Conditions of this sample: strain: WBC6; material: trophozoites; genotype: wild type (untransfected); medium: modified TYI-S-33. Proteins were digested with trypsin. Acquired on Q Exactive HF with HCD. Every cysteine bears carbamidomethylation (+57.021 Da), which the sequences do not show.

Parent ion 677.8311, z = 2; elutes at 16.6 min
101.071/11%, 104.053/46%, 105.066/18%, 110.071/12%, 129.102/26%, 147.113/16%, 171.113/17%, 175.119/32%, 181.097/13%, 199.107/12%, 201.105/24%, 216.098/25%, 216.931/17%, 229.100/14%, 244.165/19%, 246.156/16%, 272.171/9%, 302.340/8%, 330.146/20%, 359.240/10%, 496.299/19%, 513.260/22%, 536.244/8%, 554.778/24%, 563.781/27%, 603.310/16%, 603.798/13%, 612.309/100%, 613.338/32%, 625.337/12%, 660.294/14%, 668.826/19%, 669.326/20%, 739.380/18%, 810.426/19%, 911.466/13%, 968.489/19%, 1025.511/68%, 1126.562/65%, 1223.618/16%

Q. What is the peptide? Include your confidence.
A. {"MPTGGTANEHLAR": "99%"}

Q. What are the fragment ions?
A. immonium M = 104.053; immonium H = 110.071; int PT-CO = 171.113; y1 = 175.119; int PT-H2O = 181.097; int PT = 199.107; a2 = 201.105; int TGG = 216.098; b2 = 229.100; y2 = 246.156; b3 = 330.146; y3 = 359.240; y4 = 496.299; y10++ = 513.260; y11-H2O++ = 554.778; y11++ = 563.781; y12-H2O++ = 603.310; y12-NH3++ = 603.798; y12++ = 612.309; y5 = 625.337; prec-H2O++ = 668.826; prec-H2O++ iso1 = 669.326; y6 = 739.380; y7 = 810.426; y8 = 911.466; y9 = 968.489; y10 = 1025.511; y11 = 1126.562; y12 = 1223.618

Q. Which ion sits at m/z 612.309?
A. Ion: y12++. m/z: 612.309. Corresponds to the last 12 residues (PTGGTANEHLAR), charge 2+.

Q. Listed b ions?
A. b2 and b3.

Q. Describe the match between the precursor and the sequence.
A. The theoretical value, m/z 677.8302, yields a relative error of +1.3 ppm.